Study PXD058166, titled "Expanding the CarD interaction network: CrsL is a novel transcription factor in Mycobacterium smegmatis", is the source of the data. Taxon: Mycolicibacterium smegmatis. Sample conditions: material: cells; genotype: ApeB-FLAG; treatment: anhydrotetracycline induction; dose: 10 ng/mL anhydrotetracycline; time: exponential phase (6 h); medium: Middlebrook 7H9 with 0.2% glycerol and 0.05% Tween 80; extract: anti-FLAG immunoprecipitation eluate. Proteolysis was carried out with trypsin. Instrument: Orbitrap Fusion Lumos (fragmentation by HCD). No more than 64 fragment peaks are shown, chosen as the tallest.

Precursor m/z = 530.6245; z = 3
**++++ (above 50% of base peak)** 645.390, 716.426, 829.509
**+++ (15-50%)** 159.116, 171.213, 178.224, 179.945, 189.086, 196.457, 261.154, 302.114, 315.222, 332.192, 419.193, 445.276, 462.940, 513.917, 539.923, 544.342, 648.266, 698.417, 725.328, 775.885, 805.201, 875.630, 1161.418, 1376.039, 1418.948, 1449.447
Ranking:
* STMVNDILATVLANK (confident, 99%)
Precursor error: +1.4 ppm
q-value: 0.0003
Protein: UvrABC system protein A (uvrA, A0QYW4)
Position in protein: 658-672
Protein's organism: Mycolicibacterium smegmatis
Matched peaks: y7+ at 716.43, y6+ at 645.39, y8+ at 829.51, y4+ at 445.28, y5+ at 544.34, b6+ at 648.27, y7-H2O+ at 698.42, b4+ at 419.19, y3+ at 332.19, y2+ at 261.15, b3-H2O+ at 302.11, b2+ at 189.09